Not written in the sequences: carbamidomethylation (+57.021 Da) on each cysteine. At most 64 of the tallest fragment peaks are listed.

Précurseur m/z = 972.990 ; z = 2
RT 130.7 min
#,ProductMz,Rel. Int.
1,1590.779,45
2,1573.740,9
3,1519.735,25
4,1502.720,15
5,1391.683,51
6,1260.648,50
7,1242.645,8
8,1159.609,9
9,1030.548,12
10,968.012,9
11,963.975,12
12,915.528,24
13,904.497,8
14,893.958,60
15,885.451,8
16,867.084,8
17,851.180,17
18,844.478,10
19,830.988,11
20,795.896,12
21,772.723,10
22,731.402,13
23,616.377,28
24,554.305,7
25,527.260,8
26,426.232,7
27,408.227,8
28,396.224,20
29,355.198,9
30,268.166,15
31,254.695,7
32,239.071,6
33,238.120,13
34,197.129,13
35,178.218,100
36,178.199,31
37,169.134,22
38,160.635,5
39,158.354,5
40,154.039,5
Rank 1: GTPVAQMTEDAIDAERLK
How sure: 0.99
Modified residues: none
Chemical formula: C81H137N23O30S
Share of listed intensity explained: 68%
Backbone bonds with an ion: 11 of 17
Specificity: one end was not made by the enzyme
Peaks accounted for: {"y5": 616.377, "y6": 731.402, "y7": 844.478, "y8": 915.528, "y9": 1030.548, "y10": 1159.609, "y11": 1260.648, "y12": 1391.683, "y13": 1519.735, "y14": 1590.779, "y14^2+": 795.896, "y16^2+": 893.958, "b4": 355.198, "b5": 426.232, "y11-18": 1242.645, "y13-17": 1502.720, "y14-17": 1573.740, "y16-17^2+": 885.451, "b3-18": 238.120, "b5-18": 408.227, "precursor-18^2+": 963.975, "int(PV-28)": 169.134, "int(PV)": 197.129, "int(PVA)": 268.166, "int(PVAQ)": 396.224}

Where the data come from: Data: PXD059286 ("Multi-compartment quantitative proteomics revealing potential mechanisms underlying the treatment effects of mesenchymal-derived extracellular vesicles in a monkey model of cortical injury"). Species sampled: Macaca mulatta. Sample conditions: material: depleted plasma; health: cortical injury of primary motor cortex; time: 14 days after injury (before second infusion). The proteins had been digested by trypsin. Acquisition: HCD on Orbitrap Fusion Lumos.